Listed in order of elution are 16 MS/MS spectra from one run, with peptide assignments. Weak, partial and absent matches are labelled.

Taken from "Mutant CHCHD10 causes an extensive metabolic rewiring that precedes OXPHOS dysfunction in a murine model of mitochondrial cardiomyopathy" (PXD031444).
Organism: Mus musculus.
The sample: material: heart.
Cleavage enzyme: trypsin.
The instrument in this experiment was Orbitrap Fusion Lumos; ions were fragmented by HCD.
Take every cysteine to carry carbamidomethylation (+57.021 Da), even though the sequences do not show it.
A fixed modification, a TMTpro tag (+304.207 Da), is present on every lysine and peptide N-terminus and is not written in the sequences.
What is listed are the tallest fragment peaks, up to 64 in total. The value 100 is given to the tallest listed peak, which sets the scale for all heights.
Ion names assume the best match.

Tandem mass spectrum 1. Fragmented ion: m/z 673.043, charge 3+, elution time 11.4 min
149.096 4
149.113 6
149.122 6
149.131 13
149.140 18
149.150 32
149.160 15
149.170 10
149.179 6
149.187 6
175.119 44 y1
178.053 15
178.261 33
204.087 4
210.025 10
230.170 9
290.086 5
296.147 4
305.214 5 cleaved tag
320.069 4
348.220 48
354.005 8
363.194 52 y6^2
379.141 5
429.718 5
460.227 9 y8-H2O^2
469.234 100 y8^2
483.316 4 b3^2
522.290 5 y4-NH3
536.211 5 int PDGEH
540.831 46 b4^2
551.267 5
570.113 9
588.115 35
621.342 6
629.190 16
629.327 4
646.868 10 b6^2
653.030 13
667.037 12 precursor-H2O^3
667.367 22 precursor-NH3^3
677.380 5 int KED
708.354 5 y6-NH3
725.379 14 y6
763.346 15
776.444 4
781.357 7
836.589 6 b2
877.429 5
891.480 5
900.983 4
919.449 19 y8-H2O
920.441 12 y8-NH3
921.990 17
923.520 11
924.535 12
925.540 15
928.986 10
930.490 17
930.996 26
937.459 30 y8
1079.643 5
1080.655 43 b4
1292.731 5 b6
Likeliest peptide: VKEDPDGEHARR
Est. probability: 90%
Intensity explained: 47%
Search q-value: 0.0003

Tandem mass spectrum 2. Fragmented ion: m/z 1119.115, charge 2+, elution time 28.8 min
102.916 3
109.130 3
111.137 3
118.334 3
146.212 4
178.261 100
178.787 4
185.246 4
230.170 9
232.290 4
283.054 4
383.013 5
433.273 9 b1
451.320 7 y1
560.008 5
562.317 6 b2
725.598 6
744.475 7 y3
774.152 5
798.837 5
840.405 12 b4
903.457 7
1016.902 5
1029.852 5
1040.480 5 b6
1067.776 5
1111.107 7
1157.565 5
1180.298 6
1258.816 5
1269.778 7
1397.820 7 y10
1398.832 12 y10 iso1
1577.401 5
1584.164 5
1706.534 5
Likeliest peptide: QEYDEAGPSIVHRK
Est. probability: 90%
Intensity explained: 22%
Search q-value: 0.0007

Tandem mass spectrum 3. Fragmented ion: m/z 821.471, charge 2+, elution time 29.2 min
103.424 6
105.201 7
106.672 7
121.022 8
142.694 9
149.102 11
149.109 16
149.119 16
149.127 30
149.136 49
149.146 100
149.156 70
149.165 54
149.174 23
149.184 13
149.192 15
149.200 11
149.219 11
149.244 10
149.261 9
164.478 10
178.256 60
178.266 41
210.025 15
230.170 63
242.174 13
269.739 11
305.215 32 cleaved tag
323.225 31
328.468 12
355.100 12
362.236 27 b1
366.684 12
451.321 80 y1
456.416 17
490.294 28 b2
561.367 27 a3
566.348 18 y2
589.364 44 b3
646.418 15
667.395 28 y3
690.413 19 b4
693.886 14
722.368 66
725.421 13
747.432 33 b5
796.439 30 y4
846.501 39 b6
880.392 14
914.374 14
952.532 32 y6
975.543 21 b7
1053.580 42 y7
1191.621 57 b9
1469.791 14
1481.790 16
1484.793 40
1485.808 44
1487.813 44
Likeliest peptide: GQVTGVETDK
Est. probability: 99%
Intensity explained: 34%
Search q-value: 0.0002

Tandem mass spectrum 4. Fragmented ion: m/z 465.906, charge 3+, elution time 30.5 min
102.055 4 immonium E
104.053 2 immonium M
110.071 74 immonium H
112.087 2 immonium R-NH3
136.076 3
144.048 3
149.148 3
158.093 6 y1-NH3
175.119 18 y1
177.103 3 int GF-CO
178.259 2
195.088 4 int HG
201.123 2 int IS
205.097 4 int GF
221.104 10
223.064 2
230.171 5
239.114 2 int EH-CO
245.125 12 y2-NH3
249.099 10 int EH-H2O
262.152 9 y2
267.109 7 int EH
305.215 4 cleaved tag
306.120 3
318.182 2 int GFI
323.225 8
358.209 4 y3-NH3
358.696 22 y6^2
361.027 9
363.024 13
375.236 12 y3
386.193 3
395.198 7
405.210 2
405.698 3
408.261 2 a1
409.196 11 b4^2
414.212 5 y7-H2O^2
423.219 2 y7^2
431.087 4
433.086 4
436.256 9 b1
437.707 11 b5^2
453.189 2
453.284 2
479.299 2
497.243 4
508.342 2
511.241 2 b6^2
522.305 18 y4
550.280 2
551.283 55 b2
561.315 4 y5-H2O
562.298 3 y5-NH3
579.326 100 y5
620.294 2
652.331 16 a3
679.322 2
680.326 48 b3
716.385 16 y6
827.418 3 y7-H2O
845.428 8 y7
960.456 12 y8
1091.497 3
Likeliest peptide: MDEHGFISR
Est. probability: 99%
Intensity explained: 83%
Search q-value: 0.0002

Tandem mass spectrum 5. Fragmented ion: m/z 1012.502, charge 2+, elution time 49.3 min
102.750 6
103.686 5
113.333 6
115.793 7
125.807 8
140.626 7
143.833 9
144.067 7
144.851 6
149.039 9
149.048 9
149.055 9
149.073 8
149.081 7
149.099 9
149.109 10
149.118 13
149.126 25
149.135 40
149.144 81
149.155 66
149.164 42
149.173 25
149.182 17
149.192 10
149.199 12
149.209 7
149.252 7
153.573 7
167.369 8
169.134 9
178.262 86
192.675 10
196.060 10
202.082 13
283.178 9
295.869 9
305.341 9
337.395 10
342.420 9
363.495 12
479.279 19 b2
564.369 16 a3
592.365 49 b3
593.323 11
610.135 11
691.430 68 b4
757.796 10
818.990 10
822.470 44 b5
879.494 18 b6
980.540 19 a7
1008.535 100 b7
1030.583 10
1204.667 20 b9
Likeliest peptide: SSIVMGEPVSQSSNSNP
Est. probability: 90%
Intensity explained: 33%
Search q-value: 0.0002

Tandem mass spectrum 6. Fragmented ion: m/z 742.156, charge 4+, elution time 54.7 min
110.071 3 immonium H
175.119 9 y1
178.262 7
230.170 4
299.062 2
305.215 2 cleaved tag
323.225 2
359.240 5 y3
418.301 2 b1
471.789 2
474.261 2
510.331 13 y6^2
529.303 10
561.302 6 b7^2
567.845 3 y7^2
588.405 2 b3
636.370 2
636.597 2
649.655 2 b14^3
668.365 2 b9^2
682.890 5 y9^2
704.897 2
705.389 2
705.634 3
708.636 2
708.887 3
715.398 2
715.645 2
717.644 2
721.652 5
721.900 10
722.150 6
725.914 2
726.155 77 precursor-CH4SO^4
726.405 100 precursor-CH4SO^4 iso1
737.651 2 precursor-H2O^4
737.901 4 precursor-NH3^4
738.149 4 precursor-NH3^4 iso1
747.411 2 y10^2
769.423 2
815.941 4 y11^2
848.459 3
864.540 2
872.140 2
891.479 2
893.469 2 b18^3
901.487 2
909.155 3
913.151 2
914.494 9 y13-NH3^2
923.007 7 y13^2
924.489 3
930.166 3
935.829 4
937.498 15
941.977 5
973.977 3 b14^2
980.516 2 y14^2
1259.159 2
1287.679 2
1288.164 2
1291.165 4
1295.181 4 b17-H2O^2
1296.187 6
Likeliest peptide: LGLM[Oxidation]RDDTLHETEDVKEAIR
Est. probability: 99%
Intensity explained: 67%
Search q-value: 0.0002

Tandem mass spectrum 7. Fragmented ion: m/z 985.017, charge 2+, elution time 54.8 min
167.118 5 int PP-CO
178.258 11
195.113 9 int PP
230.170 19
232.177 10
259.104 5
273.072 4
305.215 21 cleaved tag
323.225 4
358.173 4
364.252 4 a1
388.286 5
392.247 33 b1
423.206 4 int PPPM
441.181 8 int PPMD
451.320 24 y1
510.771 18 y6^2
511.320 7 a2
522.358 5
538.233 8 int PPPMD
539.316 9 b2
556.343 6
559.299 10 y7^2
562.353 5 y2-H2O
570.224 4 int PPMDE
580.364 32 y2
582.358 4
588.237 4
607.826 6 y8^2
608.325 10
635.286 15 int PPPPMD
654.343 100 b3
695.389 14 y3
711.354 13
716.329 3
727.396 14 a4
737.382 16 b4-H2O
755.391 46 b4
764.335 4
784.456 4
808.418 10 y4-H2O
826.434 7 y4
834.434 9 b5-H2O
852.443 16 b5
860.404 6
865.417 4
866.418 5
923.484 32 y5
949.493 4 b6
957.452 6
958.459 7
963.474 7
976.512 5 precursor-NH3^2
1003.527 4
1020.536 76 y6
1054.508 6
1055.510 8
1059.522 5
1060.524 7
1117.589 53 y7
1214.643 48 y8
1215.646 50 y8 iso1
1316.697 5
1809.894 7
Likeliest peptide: SFDTPPPPMDEK
Est. probability: 99%
Intensity explained: 79%
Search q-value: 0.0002

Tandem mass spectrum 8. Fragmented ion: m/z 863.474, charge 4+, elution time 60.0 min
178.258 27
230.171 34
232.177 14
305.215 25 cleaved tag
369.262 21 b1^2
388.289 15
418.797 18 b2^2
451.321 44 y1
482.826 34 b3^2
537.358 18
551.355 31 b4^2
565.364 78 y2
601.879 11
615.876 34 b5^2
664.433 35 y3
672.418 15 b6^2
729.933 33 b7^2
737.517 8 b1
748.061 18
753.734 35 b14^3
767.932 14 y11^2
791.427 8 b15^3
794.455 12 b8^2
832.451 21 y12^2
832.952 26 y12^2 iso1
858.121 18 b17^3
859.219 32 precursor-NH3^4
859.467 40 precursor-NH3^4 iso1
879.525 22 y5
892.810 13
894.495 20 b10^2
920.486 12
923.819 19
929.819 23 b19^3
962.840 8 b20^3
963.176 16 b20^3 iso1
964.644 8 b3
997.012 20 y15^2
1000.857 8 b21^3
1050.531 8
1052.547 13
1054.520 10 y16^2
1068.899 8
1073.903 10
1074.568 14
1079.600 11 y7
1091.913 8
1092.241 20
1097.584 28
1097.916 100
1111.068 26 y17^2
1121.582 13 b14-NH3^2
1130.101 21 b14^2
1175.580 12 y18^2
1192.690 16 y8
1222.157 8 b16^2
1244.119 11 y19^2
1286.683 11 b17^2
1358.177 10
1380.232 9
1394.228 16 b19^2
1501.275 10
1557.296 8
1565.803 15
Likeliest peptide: KVQHELDEAEERADIAESQVNK
Est. probability: 99%
Intensity explained: 66%
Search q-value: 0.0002

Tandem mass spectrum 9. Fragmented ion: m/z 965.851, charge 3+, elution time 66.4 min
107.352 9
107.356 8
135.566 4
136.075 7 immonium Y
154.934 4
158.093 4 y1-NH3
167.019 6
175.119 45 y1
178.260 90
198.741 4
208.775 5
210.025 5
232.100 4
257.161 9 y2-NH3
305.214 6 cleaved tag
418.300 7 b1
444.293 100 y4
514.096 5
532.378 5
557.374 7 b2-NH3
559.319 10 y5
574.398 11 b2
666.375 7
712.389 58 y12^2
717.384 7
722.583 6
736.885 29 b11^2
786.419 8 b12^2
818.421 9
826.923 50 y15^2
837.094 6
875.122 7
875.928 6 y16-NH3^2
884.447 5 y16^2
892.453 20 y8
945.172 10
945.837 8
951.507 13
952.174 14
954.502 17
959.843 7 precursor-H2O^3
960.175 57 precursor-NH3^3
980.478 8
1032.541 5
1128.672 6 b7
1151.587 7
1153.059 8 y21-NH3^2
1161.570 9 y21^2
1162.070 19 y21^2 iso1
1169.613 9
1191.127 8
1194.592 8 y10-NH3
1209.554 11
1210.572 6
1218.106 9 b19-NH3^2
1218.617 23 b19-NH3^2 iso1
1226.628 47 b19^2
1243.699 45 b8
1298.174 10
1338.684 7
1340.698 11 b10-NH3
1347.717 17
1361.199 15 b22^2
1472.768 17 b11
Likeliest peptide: IRPTVQEDGGDVIYRGFEDGIVR
Est. probability: 90%
Intensity explained: 66%
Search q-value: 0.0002

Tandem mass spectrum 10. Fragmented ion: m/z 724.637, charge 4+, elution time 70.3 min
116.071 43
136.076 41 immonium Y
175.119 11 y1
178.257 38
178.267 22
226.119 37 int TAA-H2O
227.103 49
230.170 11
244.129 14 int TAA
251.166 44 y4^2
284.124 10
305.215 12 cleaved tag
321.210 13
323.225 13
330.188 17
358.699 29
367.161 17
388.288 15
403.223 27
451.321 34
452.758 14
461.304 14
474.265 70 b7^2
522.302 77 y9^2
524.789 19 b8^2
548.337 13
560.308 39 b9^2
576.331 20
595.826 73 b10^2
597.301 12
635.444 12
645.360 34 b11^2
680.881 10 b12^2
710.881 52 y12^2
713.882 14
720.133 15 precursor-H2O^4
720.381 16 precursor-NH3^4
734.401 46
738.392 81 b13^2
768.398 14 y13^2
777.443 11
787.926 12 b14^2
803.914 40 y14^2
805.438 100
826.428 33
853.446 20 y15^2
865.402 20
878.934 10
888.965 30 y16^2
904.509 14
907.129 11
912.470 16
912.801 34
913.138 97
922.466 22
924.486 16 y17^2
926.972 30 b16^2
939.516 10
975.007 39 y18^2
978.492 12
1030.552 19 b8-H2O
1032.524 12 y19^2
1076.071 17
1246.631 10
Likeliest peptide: RGTGGVDTAAVADVYDISNIDRIGR
Est. probability: 99%
Intensity explained: 49%
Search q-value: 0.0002

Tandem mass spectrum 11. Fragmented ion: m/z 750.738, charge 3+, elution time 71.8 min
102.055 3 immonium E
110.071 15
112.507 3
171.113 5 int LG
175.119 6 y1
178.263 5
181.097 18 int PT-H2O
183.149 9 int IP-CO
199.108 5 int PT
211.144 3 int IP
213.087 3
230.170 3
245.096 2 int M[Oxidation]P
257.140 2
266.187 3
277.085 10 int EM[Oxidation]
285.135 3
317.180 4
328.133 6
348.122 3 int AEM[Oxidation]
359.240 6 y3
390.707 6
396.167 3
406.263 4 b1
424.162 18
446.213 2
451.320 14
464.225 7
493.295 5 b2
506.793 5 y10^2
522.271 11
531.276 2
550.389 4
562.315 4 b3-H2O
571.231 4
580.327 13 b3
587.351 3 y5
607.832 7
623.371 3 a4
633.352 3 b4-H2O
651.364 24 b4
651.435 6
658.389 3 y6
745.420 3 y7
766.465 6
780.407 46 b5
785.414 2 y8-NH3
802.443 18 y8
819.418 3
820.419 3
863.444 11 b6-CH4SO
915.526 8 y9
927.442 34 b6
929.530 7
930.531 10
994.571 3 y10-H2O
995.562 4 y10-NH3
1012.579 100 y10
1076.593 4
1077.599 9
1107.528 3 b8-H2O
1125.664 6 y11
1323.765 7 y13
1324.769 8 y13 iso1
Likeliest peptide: TSSAEM[Oxidation]PTIPLGSAVEAIR
Est. probability: 99%
Intensity explained: 69%
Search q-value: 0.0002

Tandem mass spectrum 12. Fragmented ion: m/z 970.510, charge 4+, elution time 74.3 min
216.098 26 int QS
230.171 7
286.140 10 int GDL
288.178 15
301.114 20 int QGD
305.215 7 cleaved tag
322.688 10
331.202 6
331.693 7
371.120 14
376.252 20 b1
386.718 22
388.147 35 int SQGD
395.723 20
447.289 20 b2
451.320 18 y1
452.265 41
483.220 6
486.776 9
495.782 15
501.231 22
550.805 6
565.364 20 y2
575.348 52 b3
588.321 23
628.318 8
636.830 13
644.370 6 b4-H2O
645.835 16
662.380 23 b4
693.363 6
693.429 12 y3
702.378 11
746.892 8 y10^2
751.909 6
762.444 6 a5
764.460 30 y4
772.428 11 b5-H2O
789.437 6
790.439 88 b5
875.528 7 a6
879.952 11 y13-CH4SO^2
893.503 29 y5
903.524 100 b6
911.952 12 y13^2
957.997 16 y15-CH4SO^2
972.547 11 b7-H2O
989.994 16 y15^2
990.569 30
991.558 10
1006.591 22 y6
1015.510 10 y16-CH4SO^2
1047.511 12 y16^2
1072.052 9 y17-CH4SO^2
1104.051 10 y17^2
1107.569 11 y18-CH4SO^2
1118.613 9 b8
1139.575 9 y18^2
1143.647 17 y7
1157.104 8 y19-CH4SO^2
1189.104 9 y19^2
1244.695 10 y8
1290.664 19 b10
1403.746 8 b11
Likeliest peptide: AAQSQLSQGDLVVAIDGVNTDTM[Oxidation]THLEAQNK
Est. probability: 99%
Intensity explained: 70%
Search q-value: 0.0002

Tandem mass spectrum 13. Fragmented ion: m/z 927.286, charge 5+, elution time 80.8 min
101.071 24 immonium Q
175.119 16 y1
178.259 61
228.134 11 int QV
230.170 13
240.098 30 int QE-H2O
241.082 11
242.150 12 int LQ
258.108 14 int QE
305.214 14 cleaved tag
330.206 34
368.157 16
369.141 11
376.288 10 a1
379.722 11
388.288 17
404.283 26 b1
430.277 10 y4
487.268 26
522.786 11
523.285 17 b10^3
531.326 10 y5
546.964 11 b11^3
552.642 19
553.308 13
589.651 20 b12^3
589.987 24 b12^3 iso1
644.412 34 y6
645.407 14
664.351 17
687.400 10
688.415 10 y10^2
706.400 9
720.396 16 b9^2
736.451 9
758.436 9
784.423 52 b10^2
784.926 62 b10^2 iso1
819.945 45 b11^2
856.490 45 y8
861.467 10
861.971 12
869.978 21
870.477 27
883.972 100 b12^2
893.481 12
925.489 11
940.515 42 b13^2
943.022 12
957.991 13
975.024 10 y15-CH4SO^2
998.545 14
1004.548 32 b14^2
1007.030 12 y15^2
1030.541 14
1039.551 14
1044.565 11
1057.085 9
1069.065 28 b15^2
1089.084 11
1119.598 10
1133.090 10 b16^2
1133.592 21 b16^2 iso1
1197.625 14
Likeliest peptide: VHEEEIRELQAQLQEQQVQVEM[Oxidation]DM[Oxidation]SKPDLTAALR
Est. probability: 90%
Intensity explained: 59%
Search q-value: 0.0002

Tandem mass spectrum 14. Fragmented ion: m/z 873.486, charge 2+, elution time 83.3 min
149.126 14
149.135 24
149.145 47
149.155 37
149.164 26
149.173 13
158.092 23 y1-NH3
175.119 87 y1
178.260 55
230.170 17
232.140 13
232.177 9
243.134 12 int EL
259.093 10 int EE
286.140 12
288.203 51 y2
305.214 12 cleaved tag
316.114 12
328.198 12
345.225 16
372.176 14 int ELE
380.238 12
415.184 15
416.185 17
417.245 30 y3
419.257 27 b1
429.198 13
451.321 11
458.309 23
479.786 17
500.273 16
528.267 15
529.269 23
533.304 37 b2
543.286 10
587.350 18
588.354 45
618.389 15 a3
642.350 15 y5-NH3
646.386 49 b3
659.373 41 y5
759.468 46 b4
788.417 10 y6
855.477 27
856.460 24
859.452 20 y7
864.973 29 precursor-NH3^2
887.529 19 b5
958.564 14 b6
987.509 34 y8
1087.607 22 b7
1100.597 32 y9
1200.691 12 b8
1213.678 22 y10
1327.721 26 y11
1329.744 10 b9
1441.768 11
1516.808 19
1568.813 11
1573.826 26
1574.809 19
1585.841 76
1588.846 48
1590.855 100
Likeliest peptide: NNLLQAELEELR
Est. probability: 90%
Intensity explained: 44%
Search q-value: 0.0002

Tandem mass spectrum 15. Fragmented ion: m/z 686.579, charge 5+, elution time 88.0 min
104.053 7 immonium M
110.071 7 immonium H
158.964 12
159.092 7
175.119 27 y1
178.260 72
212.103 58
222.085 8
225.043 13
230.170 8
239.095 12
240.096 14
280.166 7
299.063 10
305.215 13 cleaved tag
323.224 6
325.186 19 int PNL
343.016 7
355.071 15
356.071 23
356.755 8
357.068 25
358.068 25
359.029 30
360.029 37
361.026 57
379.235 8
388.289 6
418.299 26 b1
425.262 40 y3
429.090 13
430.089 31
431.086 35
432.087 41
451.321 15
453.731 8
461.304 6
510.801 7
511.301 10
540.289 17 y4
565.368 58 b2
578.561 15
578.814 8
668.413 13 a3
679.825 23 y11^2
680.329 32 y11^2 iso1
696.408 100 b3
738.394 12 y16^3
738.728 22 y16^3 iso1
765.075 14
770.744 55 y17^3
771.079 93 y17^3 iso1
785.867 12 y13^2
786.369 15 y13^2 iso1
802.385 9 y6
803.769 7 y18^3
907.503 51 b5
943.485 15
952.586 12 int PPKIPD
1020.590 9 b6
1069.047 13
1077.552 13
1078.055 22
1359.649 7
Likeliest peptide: LFMPNLVPPKIPDGERVDFDDIHR
Est. probability: 99%
Intensity explained: 48%
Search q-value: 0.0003

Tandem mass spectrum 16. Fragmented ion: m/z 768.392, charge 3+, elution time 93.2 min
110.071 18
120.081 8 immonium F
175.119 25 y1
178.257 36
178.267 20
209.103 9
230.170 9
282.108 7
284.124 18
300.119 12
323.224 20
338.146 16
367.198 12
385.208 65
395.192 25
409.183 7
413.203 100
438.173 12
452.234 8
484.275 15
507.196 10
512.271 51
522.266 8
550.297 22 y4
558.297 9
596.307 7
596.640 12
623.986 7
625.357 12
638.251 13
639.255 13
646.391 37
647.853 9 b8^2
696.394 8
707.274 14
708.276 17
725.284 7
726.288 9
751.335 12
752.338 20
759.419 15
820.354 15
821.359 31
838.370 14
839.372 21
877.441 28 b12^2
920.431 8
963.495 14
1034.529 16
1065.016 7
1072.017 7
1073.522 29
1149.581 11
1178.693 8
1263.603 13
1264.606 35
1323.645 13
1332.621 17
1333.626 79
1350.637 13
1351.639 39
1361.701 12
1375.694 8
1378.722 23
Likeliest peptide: VTRVEFEELCADLFDR
Est. probability: 60%